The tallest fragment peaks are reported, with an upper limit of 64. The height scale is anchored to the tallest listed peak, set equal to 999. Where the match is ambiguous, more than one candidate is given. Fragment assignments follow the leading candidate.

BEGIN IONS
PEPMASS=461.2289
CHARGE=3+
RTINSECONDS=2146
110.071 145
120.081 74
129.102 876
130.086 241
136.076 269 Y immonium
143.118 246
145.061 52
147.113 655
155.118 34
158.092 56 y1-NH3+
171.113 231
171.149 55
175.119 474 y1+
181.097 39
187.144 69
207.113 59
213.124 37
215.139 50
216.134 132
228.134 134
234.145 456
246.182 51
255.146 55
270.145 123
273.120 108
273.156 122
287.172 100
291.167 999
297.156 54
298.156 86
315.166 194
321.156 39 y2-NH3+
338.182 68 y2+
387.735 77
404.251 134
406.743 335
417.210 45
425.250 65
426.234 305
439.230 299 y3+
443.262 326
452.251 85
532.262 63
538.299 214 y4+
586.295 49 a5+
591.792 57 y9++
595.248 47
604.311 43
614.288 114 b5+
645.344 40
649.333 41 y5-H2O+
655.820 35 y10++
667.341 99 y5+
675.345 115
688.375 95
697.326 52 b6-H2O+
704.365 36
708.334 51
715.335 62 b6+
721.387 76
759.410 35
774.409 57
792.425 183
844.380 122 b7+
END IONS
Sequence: AQREETEVTYR, probability 0.99
Modifications: none | Formula: C57H92N18O22 | Calculated monoisotopic mass: 1380.6634 Da | Error: +1.1 ppm | Share of listed intensity explained: 21% | Cleavages seen: 8 of 10 | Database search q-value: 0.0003 | Precursor neutral mass: 1380.665 Da | Order not fixed by the main ion series: R3-E5

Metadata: Digestion enzyme: trypsin. Fragment spectra were generated by HCD and measured on Orbitrap Exploris 480.